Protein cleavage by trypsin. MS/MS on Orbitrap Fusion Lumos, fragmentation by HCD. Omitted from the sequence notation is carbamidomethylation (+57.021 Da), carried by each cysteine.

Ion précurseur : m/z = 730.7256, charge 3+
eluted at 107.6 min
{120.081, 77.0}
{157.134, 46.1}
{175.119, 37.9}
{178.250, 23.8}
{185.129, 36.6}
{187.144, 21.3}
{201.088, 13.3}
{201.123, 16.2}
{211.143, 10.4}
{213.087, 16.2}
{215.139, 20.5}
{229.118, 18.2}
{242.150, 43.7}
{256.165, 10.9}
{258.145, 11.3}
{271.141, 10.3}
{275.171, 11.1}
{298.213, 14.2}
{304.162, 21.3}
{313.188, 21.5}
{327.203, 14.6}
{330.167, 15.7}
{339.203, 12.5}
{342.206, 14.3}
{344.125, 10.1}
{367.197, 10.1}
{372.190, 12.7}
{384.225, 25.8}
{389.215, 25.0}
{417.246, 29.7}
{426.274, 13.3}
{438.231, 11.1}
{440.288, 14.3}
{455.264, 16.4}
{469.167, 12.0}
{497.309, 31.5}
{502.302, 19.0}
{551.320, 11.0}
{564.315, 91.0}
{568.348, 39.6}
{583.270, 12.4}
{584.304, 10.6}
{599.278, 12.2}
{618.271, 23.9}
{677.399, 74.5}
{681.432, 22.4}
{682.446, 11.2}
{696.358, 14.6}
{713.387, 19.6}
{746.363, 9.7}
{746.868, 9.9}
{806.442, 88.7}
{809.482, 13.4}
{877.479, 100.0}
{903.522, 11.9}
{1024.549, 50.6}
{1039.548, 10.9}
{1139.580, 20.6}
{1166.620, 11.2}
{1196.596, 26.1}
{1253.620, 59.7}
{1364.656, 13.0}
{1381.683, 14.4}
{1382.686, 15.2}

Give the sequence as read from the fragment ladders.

The precursor is at m/z 730.7256, its charge is 3+, and its neutral mass is 2189.155 Da.

Reading from the C-terminal end, the y series starts at water plus a proton (19.018):
y1 175.119: +156.101 = R
y2 304.162: +129.043 = E
y3 417.246: +113.084 = L/I
y4 564.315: +147.069 = F
y5 677.399: +113.084 = L/I
y6 806.442: +129.043 = E
y7 877.479: +71.037 = A
y8 1024.549: +147.070 = F
y9 1139.580: +115.031 = D
y10 1196.596: +57.016 = G
y11 1253.620: +57.024 = G
y12 1381.683: +128.063 = Q
Last y ion to MH+: 808.48 = a gap of unknown composition

Take a proton (1.007) as the start and read the b series from the N-terminus:
b2 185.129: +184.122 = tentatively A + L/I, order unknown
b3 298.213: +113.084 = L/I
b4 426.274: +128.061 = Q
b5 497.309: +71.035 = A
b6 568.348: +71.039 = A
b7 681.432: +113.084 = L/I
b8 809.482: +128.050 = Q
b? 1166.620: +357.138 = a gap of unknown composition

The steps fix [184.122 Da]LQAALQQGGDFAELFLER, where a mass stands for residues that they leave open. Mass does not tell L from I, so L stands for either.

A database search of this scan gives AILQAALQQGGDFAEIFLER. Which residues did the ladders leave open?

Gap 184.122 -> AI (184.121)
Its calculated mass is 2189.148 Da, and the precursor gives 2189.155.

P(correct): 99%
Peak labels:
m/z 120.081: imm. F
m/z 157.134: a2
m/z 175.119: y1
m/z 185.129: b2
m/z 201.088: int(AE)
m/z 242.150: int(LQ)
m/z 256.165: int(AAL)
m/z 271.141: int(QAA)
m/z 298.213: b3
m/z 304.162: y2
m/z 313.188: int(LQA)
m/z 339.203: y5++
m/z 384.225: int(LQAA)
m/z 417.246: y3
m/z 426.274: b4
m/z 497.309: b5
m/z 551.320: b6-NH3
m/z 564.315: y4
m/z 568.348: b6
m/z 677.399: y5
m/z 681.432: b7
m/z 746.363: y13-H2O++
m/z 746.868: y13-H2O++ 13C
m/z 806.442: y6
m/z 809.482: b8
m/z 877.479: y7
m/z 1024.549: y8
m/z 1139.580: y9
m/z 1166.620: b12
m/z 1196.596: y10
m/z 1253.620: y11
m/z 1364.656: y12-NH3
m/z 1381.683: y12
m/z 1382.686: y12 13C